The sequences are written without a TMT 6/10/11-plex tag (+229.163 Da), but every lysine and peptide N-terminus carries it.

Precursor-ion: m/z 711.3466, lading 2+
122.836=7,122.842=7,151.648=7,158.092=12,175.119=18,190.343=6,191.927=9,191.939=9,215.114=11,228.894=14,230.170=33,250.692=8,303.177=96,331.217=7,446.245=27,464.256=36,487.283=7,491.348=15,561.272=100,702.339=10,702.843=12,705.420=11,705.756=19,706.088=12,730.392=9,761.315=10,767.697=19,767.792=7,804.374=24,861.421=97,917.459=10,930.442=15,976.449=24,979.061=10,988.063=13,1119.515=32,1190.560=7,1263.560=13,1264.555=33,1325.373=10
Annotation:
  175.119 y1+
  303.177 y3+
  861.421 y8+
  976.449 y9+
  331.217 b1+
  446.245 b2+
  561.272 b3+
  804.374 b5+
  917.459 b6+
  1119.515 b8+
  1190.560 b9+
  158.092 y1-NH3+
  215.114 y2-NH3+
  702.339 precursor-H2O++
  230.170 whole tag
  702.843 precursor-H2O++ isotope
Best candidate: TDN(deam)GWISDAGR [very strong, 99%]
Modified residues: deamidation on N3; Elemental formula: C57[13C]4H93N16[15N]O22; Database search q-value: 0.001; Neutral mass: 1420.679 Da; Order not shown by the fragments: G4-W5, S7-D8

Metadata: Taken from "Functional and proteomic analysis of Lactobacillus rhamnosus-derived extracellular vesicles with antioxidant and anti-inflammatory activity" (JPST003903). Sample species: Lacticaseibacillus rhamnosus. The study compares the proteomes of naturally secreted extracellular vesicles (EVs) and artificially generated cell-derived vesicles (CDVs) from a water kefir isolate of Lactobacillus rhamnosus. The vesicle types were also compared in antioxidant and anti-inflammatory cell assays. Six samples were TMT 6-plex labelled and pooled into one LC-MS/MS run. Experimental condition: strain: BS-Pro-8 (KCTC 15876BP); material: bacterial vesicles (extracellular vesicles and cell-derived vesicles, pooled); method: TMT 6-plex, nano-LC C18, Orbitrap Exploris 480; tmt channels: extracellular vesicles and cell-derived vesicles. Digest: trypsin. Fragmentation = HCD.